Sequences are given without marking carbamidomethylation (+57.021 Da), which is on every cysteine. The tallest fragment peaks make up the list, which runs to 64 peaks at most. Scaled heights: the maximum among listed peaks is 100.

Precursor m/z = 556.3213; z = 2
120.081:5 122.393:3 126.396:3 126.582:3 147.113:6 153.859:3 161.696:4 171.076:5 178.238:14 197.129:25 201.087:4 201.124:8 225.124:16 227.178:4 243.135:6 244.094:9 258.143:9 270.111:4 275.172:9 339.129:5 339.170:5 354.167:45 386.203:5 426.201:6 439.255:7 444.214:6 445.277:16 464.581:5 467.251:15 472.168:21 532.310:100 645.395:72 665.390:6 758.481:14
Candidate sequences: {"(-17.03)-QEILEIKQK": "strong, 95%"}
Theoretical neutral mass: 1110.6285 Da
Share of listed intensity explained: 38%
Organism: Trichoplusia ni
Neutral mass: 1110.628 Da
Order not shown by the fragments: Q1-I3, E5-K7
Peak identities:
120.081 5 n/a
122.393 3 n/a
126.396 3 n/a
126.582 3 n/a
147.113 6 y1+
153.859 3 n/a
161.696 4 n/a
171.076 5 n/a
178.238 14 n/a
197.129 25 n/a
201.087 4 n/a
201.124 8 n/a
225.124 16 n/a
227.178 4 n/a
243.135 6 n/a
244.094 9 n/a
258.143 9 y2-NH3+
270.111 4 n/a
275.172 9 y2+
339.129 5 n/a
339.170 5 n/a
354.167 45 b3+
386.203 5 n/a
426.201 6 n/a
439.255 7 a4+
444.214 6 n/a
445.277 16 n/a
464.581 5 n/a
467.251 15 b4+
472.168 21 n/a
532.310 100 n/a
645.395 72 y5+
665.390 6 n/a
758.481 14 y6+

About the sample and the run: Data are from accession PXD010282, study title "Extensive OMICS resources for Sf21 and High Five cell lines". Species listed for the study: Spodoptera frugiperda and Trichoplusia ni. Sample details: strain: High Five; material: cells; extract: tryptic peptides, high pH reversed-phase prefractionated; method: MaxQuant Andromeda peak list, HCD FTMS. Digested with trypsin. These are deconvoluted peaks, so an ion of higher charge, the precursor included, can appear at its 1+ m/z.